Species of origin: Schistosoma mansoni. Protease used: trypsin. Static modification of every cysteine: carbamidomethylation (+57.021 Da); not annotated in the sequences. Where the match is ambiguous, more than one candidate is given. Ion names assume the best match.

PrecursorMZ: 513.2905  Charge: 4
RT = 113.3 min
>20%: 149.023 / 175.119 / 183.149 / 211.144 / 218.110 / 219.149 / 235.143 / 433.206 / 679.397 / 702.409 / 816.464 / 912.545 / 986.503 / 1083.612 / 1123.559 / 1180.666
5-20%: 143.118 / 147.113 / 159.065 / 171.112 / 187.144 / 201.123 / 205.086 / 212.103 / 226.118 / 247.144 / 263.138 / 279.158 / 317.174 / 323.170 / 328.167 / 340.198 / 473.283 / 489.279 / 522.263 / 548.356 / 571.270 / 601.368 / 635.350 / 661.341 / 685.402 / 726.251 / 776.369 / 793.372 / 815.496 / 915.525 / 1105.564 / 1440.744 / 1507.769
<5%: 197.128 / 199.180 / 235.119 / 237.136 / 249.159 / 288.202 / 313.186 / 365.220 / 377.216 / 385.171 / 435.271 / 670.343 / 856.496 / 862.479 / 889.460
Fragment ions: 175.119 [y1] | 435.271 [y3] | 548.356 [y4] | 679.397 [y5] | 340.198 [y5++] | 816.464 [y6] | 915.525 [y7] | 1083.612 [y9] | 1180.666 [y10] | 247.144 [b2] | 219.149 [a2] | 365.220 [internal-PPAV]
Suggested sequence: VFVANPNKPPAVHMILFR (confident)
PTMs: none | Elemental formula: C97H152N26O21S | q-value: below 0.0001 | Organism: Schistosoma mansoni | Residues the ladder does not order: V1-F2, V3-K8, P10-A11, L16-F17